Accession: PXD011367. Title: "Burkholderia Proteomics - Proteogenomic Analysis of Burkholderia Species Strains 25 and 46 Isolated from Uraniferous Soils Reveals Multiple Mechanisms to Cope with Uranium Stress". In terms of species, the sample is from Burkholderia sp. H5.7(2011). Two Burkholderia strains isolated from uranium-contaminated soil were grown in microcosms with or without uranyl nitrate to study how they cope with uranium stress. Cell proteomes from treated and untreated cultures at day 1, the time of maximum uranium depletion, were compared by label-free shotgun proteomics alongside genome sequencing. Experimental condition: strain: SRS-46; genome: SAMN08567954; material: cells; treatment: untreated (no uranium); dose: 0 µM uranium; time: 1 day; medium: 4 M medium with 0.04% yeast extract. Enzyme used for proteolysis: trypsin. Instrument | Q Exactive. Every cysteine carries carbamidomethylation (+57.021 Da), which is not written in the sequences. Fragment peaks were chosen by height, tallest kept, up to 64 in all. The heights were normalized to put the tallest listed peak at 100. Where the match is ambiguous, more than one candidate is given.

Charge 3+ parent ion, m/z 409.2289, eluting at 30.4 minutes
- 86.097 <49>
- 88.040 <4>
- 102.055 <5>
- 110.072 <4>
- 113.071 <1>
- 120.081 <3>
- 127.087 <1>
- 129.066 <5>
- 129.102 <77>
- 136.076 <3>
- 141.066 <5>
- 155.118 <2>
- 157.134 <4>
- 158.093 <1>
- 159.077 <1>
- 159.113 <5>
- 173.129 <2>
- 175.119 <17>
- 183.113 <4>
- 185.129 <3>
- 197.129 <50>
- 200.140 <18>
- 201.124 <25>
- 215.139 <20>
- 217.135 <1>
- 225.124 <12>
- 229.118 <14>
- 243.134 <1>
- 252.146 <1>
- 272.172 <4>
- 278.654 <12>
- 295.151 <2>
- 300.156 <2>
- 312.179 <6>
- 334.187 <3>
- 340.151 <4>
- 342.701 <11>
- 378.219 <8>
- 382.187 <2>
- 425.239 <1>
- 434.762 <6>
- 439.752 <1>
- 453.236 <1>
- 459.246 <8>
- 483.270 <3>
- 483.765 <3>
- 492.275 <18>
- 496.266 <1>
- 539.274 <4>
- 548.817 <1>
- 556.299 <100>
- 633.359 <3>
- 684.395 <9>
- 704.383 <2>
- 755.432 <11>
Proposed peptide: ELDLAKPFHR (prob. 0.99)
PTMs: none; Elemental formula: C56H88N16O15; Calculated monoisotopic mass: 1224.6615 Da; Backbone bonds with an ion: 9 of 9; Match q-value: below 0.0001
What each peak is: immonium L/I (86.097); immonium D (88.040); a1 (102.055); immonium H (110.072); immonium F (120.081); internal LA-CO (157.134); y1-NH3 (158.093); y1 (175.119); internal LA (185.129); internal AK (200.140); internal LD-CO (201.124); a2 (215.139); b2-H2O (225.124); internal LD (229.118); b2 (243.134); y4++ (278.654); y2-NH3 (295.151); internal DLA (300.156); y2 (312.179); y5-NH3++ (334.187); b3-H2O (340.151); y5++ (342.701); y6++ (378.219); internal PFH (382.187); y7++ (434.762); b4-H2O (453.236); y3 (459.246); y8-H2O++ (483.270); y8-NH3++ (483.765); y8++ (492.275); y4-NH3 (539.274); y9++ (548.817); y4 (556.299); y5 (684.395); y6 (755.432)